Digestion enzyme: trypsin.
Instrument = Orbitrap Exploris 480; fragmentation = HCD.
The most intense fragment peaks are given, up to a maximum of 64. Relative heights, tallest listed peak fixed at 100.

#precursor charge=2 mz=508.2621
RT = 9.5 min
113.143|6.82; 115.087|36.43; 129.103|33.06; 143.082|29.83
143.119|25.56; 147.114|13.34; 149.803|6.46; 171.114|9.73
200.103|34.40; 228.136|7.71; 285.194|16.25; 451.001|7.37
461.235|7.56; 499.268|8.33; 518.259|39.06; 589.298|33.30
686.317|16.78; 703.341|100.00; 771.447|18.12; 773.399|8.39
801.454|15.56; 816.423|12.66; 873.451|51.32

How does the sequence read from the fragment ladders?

The precursor, m/z 508.2621 with charge state 2+, has neutral mass 1014.510 Da.

y series, C-terminal end first, starting from the mass of water plus a proton (19.018):
y1 147.114: +128.096 = K
y? 461.235: +314.121 = a gap that could be Q + W
y? 518.259: +57.024 = G
y? 589.298: +71.039 = A
y? 703.341: +114.043 = N
y? 816.423: +113.082 = L/I
y? 873.451: +57.028 = G
What remains between the final y ion and the whole peptide (MH+)? 142.07 = a gap consistent with A + A

Reading from the N-terminal end, the b series starts at a proton (1.007):
b2 143.082: +142.075 = a gap consistent with A + A
b3 200.103: +57.021 = G

Result: (142.075 Da)GLNAG(314.121 Da)K, incomplete where a mass is shown. L is written for L/I.

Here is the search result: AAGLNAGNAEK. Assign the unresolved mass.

142.075: AA, 142.074 by calculation
314.121: NAE, 314.123 by calculation
Total: 1014.509 Da calculated, 1014.510 Da from the precursor.

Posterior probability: 99%
Peak annotations: 703.341 (y7), 873.451 (y9), 518.259 (y5), 115.087 (a2), 200.103 (b3), 589.298 (y6), 129.103 (y1-H2O), 143.082 (b2), 143.119 (internal GL-CO), 686.317 (y7-NH3), 147.114 (y1), 816.423 (y8), 171.114 (internal GL), 228.136 (internal LN), 461.235 (y4)